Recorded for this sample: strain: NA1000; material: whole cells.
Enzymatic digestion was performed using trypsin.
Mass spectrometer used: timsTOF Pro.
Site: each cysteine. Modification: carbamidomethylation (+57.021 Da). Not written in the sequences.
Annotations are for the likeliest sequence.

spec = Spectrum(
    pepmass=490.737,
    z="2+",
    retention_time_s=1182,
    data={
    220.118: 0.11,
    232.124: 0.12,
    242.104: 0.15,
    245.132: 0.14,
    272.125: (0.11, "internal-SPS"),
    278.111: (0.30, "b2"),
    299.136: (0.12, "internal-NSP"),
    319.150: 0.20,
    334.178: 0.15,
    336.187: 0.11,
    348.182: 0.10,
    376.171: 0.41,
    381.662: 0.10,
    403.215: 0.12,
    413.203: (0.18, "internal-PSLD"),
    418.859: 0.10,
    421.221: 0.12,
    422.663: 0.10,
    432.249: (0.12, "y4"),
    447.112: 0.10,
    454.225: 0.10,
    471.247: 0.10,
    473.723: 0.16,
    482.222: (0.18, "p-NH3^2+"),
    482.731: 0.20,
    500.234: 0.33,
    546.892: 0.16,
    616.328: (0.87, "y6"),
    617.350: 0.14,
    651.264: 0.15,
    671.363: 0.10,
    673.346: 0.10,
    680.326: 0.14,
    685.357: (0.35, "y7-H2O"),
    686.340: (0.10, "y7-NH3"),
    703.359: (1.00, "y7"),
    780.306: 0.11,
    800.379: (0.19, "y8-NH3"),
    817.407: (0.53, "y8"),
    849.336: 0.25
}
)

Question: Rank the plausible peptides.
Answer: YNSPSLDGK
Probability: 98%
Could also be: none close

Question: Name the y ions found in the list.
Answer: y4, y6, y7 and y8.

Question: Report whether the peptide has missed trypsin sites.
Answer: No, none.

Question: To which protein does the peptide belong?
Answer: Conserved hypothetical cytosolic protein (CCNA_01139, A0A0H3C6K4), residues 398 to 406.